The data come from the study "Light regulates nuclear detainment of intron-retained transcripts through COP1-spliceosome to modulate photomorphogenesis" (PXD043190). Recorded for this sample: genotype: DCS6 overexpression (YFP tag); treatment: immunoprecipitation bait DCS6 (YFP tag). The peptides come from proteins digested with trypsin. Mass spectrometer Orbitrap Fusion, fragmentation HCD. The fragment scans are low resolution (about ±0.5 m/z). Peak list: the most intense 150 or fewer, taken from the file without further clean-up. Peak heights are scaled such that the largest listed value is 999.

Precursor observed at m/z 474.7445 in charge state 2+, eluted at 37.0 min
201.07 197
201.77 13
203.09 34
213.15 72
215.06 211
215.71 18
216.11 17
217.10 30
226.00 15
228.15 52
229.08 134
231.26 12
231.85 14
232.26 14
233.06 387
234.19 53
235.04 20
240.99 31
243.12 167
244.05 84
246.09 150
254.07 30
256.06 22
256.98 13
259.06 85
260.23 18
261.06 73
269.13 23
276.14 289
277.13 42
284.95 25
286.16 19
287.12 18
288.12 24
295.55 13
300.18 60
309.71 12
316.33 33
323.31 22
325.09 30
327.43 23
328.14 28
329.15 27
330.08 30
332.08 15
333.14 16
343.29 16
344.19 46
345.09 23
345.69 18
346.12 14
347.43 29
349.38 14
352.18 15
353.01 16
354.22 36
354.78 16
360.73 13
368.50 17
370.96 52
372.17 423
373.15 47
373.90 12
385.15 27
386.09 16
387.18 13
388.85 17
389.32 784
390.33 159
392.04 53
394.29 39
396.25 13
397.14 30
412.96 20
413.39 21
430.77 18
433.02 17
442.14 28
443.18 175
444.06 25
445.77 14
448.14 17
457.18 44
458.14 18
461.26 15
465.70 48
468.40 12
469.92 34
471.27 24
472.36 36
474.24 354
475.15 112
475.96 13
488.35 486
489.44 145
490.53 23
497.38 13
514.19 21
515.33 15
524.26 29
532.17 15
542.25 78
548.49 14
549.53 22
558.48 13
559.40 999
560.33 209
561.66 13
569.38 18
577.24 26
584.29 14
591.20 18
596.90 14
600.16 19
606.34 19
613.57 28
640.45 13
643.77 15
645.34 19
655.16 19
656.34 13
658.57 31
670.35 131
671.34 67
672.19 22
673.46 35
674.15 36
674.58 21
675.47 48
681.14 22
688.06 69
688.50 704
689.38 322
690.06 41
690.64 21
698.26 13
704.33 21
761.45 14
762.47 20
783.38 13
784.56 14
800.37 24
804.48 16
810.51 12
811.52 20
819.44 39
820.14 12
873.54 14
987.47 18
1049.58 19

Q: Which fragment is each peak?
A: 233.06 [a2], 243.12 [b2-H2O], 261.06 [b2], 276.14 [y2], 372.17 [b3-H2O], 373.15 [b3-H2O 13C], 389.32 [y3], 390.33 [y3 13C], 443.18 [b4-H2O], 444.06 [b4-H2O 13C], 488.35 [y4], 489.44 [y4 13C], 542.25 [b5-H2O], 559.40 [y5], 560.33 [b5], 670.35 [y6-H2O], 673.46 [b6], 688.50 [y6], 689.38 [y6 13C], 819.44 [y7]

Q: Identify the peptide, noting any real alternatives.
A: {"EMEAVLTR": 0.99}

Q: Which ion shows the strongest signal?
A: For m/z 559.40, the assignment is y5: the last 5 residues (AVLTR), charge 1+.

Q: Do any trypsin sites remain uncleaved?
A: Count: 0.